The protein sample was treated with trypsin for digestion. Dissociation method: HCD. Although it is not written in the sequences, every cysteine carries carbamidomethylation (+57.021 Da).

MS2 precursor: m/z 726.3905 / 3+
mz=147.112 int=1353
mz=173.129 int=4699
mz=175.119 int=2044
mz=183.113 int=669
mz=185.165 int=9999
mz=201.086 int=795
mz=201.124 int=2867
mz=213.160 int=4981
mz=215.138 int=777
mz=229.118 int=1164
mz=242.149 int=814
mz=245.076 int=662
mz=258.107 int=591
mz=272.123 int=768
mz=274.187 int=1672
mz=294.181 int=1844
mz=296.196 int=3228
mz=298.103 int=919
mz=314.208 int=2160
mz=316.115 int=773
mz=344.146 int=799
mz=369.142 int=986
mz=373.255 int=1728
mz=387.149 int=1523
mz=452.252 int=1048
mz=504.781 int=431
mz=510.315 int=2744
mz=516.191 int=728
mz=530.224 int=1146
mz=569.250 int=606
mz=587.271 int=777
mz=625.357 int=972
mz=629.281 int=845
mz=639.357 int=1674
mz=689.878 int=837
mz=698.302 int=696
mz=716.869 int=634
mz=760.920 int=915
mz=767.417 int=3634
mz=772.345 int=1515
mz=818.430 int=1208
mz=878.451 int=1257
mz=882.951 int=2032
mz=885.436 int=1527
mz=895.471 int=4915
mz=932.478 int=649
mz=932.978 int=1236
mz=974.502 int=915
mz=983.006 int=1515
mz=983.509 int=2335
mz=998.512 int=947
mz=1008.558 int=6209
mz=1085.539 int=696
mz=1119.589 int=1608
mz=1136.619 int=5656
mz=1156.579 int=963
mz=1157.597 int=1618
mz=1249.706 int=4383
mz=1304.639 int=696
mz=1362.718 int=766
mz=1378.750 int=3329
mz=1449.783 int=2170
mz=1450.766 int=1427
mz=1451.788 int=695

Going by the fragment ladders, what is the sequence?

Precursor neutral mass is 2176.150 Da (m/z 726.3905, charge state 3+).

The y-ion series, read from the C-terminus, with a start of 19.018 (water plus a proton):
y1 175.119: +156.101 = R
y2 274.187: +99.068 = V
y3 373.255: +99.068 = V
y4 510.315: +137.060 = H
y5 639.357: +129.042 = E
y6 767.417: +128.060 = Q
y7 895.471: +128.054 = Q
y8 1008.558: +113.087 = L/I
y9 1136.619: +128.061 = Q
y10 1249.706: +113.087 = L/I
y11 1378.750: +129.044 = E
y12 1449.783: +71.033 = A
What is left from the last y ion to MH+: 727.37 = an unread stretch

Beginning at a proton (1.007), read the b ions from the N-terminus:
b2 213.160: +212.153 = a gap consistent with L/I + V
b3 314.208: +101.048 = T

Joining the ladders at b 314.208 and y 1449.783: 414.17 = an unread stretch

Putting the steps together: [212.153 Da]T[414.17 Da]AELQLQQEHVVR. This is not a full sequence. Any L could be I.

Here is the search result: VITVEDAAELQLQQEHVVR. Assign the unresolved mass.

VI accounts for the 212.153 gap (calc. 212.152).
VEDA accounts for the 414.17 gap (calc. 414.175).
Total: 2176.149 Da calculated, 2176.150 Da from the precursor.

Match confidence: very strong
Fragment matches: 175.119 = y1 +R | 274.187 = y2 +V | 373.255 = y3 +V | 510.315 = y4 +H | 639.357 = y5 +E | 767.417 = y6 +Q | 895.471 = y7 +Q | 1008.558 = y8 +L | 504.781 = y8^2+ | 1136.619 = y9 +Q | 1249.706 = y10 +L | 625.357 = y10^2+ | 1378.750 = y11 +E | 689.878 = y11^2+ | 1449.783 = y12 +A | 760.920 = y13^2+ +A | 818.430 = y14^2+ +D | 882.951 = y15^2+ +E | 932.478 = y16^2+ +V | 983.006 = y17^2+ +T | 213.160 = b2 +VI | 314.208 = b3 +T | 878.451 = y7-17 | 1119.589 = y9-17 | 974.502 = y17-17^2+ | 296.196 = b3-18 | 185.165 = a2 | 173.129 = int TV-28 | 183.113 = int TV-18 | 201.086 = int AE | 201.124 = int TV | 215.138 = int IT | 229.118 = int VE | 242.149 = int LQ | 245.076 = int ED | 258.107 = int QE | 272.123 = int AAE | 298.103 = int EDA-18 | 316.115 = int EDA | 344.146 = int VED | 387.149 = int EDAA | 932.978 = y16^2+ M+1 | 983.509 = y17^2+ M+1